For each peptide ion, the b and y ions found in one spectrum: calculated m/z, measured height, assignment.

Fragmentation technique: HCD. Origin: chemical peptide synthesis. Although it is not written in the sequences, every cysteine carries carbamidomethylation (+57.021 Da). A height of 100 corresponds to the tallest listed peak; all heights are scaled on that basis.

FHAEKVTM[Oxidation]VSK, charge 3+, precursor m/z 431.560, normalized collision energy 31
285.135: 100 b2; 147.113: 87 y1; 504.773: 66 y9(2+); 581.296: 55 y5; 480.249: 47 y4
234.145: 34 y2; 680.365: 29 y6; 356.692: 21 b6(2+)

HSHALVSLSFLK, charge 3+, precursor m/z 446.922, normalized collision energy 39
433.194: 100 b4; 362.157: 54 b3; 260.197: 39 y2; 546.278: 37 b5; 147.113: 35 y1
494.297: 34 y4; 694.413: 32 y6; 217.101: 30 b4(2+); 225.098: 27 b2; 181.582: 24 b3(2+)
407.265: 18 y3; 273.643: 17 b5(2+); 607.381: 11 y5; 793.482: 10 y7; 323.177: 8 b6(2+)
366.693: 8 b7(2+); 645.347: 7 b6; 732.379: 4 b7; 932.495: 1 b9; 466.751: 1 b9(2+)
906.566: 1 y8; 845.463: 1 b8

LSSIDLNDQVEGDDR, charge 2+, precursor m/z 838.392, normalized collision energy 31
1275.545: 100 y11; 1047.434: 72 y9; 1160.518: 47 y10; 290.146: 40 y2; 591.237: 39 y5
933.391: 38 y8; 818.364: 31 y7; 462.194: 26 y4; 175.119: 26 y1; 201.123: 24 b2
690.305: 24 y6; 1475.661: 13 y13; 288.155: 11 b3; 516.266: 9 b5; 1388.629: 8 y12
1562.693: 7 y14

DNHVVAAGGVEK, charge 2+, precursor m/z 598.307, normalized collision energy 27
730.409: 100 y8; 367.136: 65 b3; 483.772: 61 y10(2+); 466.204: 60 b4; 829.478: 45 y9
631.341: 42 y7; 540.793: 27 y11(2+); 565.273: 26 b5; 147.113: 19 y1; 560.304: 16 y6
276.155: 16 y2; 489.267: 15 y5; 636.310: 14 b6; 821.390: 13 b9; 920.458: 12 b10
707.347: 11 b7; 1049.501: 10 b11; 966.537: 5 y10; 432.245: 4 y4; 764.369: 3 b8
230.077: 3 b2; 411.199: 2 b9(2+); 525.254: 2 b11(2+); 375.224: 1 y3

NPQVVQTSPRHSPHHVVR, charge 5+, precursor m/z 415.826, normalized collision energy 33
510.315: 100 y4; 255.661: 70 y4(2+); 340.162: 66 b3; 373.256: 56 y3; 439.230: 52 b4
175.119: 51 y1; 470.588: 37 y12(3+); 647.374: 28 y5; 407.895: 27 y10(3+); 324.190: 27 y5(2+)
705.379: 26 y12(2+); 654.855: 25 y11(2+); 611.339: 24 y10(2+); 744.426: 23 y6; 372.717: 23 y6(2+)
274.187: 21 y2; 436.906: 18 y11(3+); 212.103: 12 b2; 513.275: 11 y13(3+); 538.298: 9 b5
416.233: 8 y7(2+); 666.344: 7 b12(2+); 831.458: 7 y7; 769.408: 7 y13(2+); 484.762: 6 y8(2+)
968.517: 5 y8; 818.943: 3 y14(2+); 554.299: 2 b10(2+)

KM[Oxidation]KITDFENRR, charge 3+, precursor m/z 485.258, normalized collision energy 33
589.817: 100 y9(2+); 361.191: 80 y5(2+); 175.119: 45 y1; 525.770: 41 y8(2+); 663.335: 20 y10(2+)
469.228: 19 y7(2+); 223.135: 16 y3(2+); 721.374: 8 y5; 276.138: 6 b2; 937.449: 5 y7
418.704: 5 y6(2+); 445.263: 3 y3

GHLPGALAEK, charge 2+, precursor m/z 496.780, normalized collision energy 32
195.088: 100 b2; 685.388: 86 y7; 308.172: 47 b3; 798.472: 23 y8; 347.193: 7 y3
588.335: 5 y6; 147.113: 5 y1; 460.277: 4 y4; 276.155: 3 y2; 646.367: 2 b7
531.314: 2 y5; 533.283: 2 b6; 717.404: 2 b8; 468.269: 2 y9(2+); 343.198: 1 y7(2+)
846.447: 1 b9; 323.687: 1 b7(2+); 359.206: 1 b8(2+); 399.740: 1 y8(2+); 405.224: 1 b4
462.246: 1 b5

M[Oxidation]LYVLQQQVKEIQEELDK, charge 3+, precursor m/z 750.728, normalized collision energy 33
424.190: 100 b3; 995.528: 88 y16(2+); 261.127: 84 b2; 864.462: 79 y14(2+); 913.997: 73 y15(2+)
262.140: 46 y2; 1131.589: 37 y9; 1003.494: 34 y8; 807.920: 32 y13(2+); 375.224: 28 y3
147.113: 27 y1; 874.452: 25 y7; 1230.658: 23 y10; 761.368: 23 y6; 504.266: 22 y4
633.309: 17 y5; 743.891: 15 y12(2+); 523.258: 13 b4; 1358.716: 12 y11; 566.298: 11 y9(2+)
1052.070: 10 y17(2+); 1486.775: 9 y12; 636.343: 3 b5; 615.832: 3 y10(2+); 764.401: 2 b6